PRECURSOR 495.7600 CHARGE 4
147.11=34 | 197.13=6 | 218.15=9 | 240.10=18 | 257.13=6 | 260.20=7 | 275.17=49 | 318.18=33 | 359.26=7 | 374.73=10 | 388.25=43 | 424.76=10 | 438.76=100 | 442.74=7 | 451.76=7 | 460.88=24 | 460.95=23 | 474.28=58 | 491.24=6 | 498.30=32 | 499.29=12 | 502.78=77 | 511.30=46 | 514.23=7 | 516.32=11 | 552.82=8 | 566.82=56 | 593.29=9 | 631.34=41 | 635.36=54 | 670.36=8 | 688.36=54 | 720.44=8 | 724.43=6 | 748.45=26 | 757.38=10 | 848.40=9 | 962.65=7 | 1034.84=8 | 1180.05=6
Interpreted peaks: {"147.11": "y1 +K", "218.15": "y2 +A", "275.17": "y3 +G", "388.25": "y4 +I", "516.32": "y5 +Q", "631.34": "y6 +N[Deamidated]", "688.36": "y7 +G", "848.40": "y8 +C[Carbamidomethyl]", "498.30": "b4", "635.36": "b5 +H", "318.18": "b5^2", "748.45": "b6 +I", "374.73": "b6^2", "438.76": "b7^2 +Q", "474.28": "b8^2 +A", "502.78": "b9^2 +G", "566.82": "b10^2 +Q", "499.29": "y5-NH3", "257.13": "int(QAG)"}
Peptide matches:
1. REIVHIQAGQC[Carbamidomethyl]GN[Deamidated]QIGAK, probability 40%
2. REIVHLQAGQC[Carbamidomethyl]GN[Deamidated]QIGAK, probability 40%
These differ only by I and L, which have the same mass.
Observed mass: 1979.011 Da

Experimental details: In terms of species, the sample is from Homo sapiens. The study develops improved snoRNA-based (47snoMEN) vectors for gene knock-down and protein replacement in human cells. SILAC proteomics compared the steady-state proteome of a stable U2OS GFP-SMN1 protein replacement line made with the 47snoMEN vector against the parental U2OS line, in three independent experiments with peptide fractionation. Experimental condition: strain: U2OS; material: whole cell lysate; method: SILAC (light vs heavy arginine), Q Exactive Top10 DDA. The protease used was trypsin. MS/MS fragmentation: HCD.